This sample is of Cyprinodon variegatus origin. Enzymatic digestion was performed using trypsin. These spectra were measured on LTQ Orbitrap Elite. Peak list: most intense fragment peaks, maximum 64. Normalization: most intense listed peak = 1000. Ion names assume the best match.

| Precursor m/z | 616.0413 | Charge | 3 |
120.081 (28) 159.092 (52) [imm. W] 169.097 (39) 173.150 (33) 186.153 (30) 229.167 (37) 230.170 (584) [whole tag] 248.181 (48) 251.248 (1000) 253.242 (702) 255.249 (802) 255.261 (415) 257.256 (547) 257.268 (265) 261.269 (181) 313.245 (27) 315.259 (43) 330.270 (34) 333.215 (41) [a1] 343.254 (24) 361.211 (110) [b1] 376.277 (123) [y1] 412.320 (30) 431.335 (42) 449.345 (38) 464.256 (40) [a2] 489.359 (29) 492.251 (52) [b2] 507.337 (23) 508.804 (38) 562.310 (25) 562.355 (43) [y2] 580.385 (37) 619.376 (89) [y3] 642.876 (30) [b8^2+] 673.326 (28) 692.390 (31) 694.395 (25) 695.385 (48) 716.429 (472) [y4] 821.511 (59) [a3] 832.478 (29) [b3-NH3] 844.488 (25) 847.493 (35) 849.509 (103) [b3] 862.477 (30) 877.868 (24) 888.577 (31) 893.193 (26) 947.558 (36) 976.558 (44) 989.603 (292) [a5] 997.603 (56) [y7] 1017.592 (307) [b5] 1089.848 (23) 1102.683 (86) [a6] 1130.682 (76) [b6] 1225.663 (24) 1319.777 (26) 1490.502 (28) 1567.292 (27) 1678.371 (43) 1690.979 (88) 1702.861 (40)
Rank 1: (+229.16)-MMK(+229.16)PALPGWK(+229.16)
Chance of being right: 0.99
Next best: none in contention
Modifications: a TMT 6/10/11-plex tag on the N-terminus, a TMT 6/10/11-plex tag on K3 and a TMT 6/10/11-plex tag on K10; Calculated monoisotopic mass: 1845.0977 Da; Bond coverage: 8 of 9; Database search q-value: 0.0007; Neutral mass: 1845.102 Da; Termini: one end was not made by the enzyme; Order not fixed by the main ion series: P4-A5